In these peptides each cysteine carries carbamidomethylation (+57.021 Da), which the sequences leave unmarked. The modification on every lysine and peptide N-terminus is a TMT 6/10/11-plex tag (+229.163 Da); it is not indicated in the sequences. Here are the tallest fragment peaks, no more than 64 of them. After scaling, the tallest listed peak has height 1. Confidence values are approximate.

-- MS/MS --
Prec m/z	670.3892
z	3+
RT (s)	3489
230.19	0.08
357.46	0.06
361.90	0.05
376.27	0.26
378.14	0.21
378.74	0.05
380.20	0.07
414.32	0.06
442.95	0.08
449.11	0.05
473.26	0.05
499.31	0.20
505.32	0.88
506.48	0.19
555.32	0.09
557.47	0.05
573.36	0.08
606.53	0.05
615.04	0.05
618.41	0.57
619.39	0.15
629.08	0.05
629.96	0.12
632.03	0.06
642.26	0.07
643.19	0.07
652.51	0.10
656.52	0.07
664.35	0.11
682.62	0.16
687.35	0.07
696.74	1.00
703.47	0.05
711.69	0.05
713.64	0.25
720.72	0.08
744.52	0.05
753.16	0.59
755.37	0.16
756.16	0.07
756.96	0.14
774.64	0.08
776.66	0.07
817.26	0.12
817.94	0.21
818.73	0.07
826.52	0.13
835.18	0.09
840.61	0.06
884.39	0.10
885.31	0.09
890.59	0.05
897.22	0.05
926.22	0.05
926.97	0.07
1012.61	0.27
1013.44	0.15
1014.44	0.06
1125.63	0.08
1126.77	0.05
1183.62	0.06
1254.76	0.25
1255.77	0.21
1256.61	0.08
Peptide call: PMLAAIADIEHIEK (99%)
PTMs: only the fixed ones; Calculated monoisotopic mass: 2008.1433 Da; Mass error: +1.2 ppm; Intensity explained: 65%; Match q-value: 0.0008; Residues whose order the peaks leave open: P1-M2, L3-A4, A5-I6, A7-D8
Fragment ions:
- y(1), 376.27
- y(5)²⁺, 442.95
- y(6)²⁺, 499.31
- y(2), 505.32
- y(2) isotope, 506.48
- y(3), 618.41
- y(3) isotope, 619.39
- b(4), 642.26
- prec-H2O³⁺, 664.35
- b(11)-H2O²⁺, 687.35
- b(11)²⁺, 696.74
- b(12)²⁺, 753.16
- y(4), 755.37
- y(12)²⁺, 776.66
- b(13)²⁺, 817.94
- b(6), 826.52
- y(5), 884.39
- b(8), 1012.61
- b(8) isotope, 1013.44
- b(9), 1125.63
- b(9) isotope, 1126.77
- y(8), 1183.62
- b(10), 1254.76
- b(10) isotope, 1255.77

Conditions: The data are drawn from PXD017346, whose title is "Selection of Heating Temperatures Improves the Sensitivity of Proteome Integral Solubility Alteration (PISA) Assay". The sample was prepared from Homo sapiens. Sample details: material: cell line lysate. Protein digestion was performed with trypsin. How were the spectra acquired? On Orbitrap Fusion, using CID. Fragment tolerance: 0.5 m/z.